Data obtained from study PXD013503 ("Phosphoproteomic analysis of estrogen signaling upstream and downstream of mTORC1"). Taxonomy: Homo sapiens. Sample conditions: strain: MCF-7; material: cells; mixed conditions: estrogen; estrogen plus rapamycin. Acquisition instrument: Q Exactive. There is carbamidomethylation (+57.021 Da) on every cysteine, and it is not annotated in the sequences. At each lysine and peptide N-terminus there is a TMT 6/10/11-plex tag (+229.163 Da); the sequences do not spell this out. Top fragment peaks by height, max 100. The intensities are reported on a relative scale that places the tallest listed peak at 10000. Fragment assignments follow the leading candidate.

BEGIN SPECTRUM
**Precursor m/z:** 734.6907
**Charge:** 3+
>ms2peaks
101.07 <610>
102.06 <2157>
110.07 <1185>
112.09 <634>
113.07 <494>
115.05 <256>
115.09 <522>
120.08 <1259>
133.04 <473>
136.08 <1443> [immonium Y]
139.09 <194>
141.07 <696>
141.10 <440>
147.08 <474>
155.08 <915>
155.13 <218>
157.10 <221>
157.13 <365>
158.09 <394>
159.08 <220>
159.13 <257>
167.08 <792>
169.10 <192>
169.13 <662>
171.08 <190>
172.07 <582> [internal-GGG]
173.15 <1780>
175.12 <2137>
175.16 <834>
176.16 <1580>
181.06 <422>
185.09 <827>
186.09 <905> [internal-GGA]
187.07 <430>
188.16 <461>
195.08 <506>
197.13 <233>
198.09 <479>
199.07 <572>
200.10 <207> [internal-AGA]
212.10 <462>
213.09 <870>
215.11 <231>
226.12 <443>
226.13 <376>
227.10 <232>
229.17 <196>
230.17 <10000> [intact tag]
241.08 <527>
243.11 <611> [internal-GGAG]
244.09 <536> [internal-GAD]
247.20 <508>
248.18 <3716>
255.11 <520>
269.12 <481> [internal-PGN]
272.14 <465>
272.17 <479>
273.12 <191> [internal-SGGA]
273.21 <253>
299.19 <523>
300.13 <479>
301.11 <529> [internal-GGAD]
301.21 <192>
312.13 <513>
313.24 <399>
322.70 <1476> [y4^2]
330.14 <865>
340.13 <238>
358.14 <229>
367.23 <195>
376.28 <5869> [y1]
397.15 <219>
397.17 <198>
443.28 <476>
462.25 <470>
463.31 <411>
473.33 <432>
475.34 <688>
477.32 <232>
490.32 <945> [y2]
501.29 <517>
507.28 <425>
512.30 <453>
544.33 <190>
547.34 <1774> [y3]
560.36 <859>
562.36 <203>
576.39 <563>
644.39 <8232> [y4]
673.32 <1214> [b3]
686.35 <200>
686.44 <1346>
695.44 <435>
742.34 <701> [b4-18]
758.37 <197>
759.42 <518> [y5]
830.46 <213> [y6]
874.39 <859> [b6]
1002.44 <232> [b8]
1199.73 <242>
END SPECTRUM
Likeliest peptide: SY[Phospho]LSGGAGAAGGGGADPGNK
Chance of being right: 50%
Alternative assignments: S[Phospho]YLSGGAGAAGGGGADPGNK, probability 40%
Too few site-determining ions to place the modification firmly.
Organism: Homo sapiens